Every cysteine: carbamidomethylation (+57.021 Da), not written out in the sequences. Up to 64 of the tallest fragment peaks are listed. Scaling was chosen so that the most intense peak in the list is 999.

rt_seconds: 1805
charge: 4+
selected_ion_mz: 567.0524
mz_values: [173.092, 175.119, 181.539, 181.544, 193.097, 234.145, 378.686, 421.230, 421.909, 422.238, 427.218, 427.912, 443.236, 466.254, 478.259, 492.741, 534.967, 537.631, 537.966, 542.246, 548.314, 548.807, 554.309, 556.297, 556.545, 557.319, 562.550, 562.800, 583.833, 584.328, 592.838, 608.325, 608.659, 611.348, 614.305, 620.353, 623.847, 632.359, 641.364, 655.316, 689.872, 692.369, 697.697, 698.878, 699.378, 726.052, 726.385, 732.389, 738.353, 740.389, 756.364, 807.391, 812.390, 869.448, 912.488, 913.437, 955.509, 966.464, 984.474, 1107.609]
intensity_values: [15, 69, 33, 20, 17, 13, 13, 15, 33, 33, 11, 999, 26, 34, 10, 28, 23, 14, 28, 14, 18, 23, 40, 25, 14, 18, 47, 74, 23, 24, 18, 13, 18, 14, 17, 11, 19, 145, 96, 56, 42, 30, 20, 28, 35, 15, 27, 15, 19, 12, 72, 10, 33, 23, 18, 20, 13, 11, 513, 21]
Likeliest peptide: ATNRPDTLDPALMRPGRLDR
Conf.: 90%
Could also be: -
Mods: none; Elemental formula: C94H161N33O30S; Theoretical neutral mass: 2264.1808 Da; Precursor mass error: -0.1 ppm; Intensity explained: 81%; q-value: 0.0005; Protein match: 26S proteasome regulatory subunit 7 (PSMC2, P35998); Protein positions: 320-339; Organism: Homo sapiens; Residues whose order the peaks leave open: A1-T2, N3-R4, P5-D6, L12-D19
Assignments: y1 (175.119); y9++ (557.319); y10++ (592.838); y11++ (641.364); y11+++ (427.912); y12++ (698.878); y12+++ (466.254); y14+++ (537.631); y16+++ (608.325); b2 (173.092); b4 (443.236); b6 (655.316); b7 (756.364); b7++ (378.686); b8 (869.448); b9 (984.474); b9++ (492.741); b19+++ (697.697); y9-H2O++ (548.314); y9-NH3++ (548.807); y10-H2O++ (583.833); y10-NH3++ (584.328); y11-H2O++ (632.359); y12-H2O++ (689.872); b7-H2O (738.353); b9-H2O (966.464); p-H2O++++ (562.550); p-NH3++++ (562.800); PDTL internal (427.218); PDTLD internal (542.246); y16+++ M+1 (608.659); y12++ M+1 (699.378)

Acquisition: The biological source of the sample is Homo sapiens. Conditions of this sample: treatment: in situ SDA crosslinking with UV; fraction: SEC fraction 9. Digestion was done with trypsin. Instrument = Orbitrap Eclipse.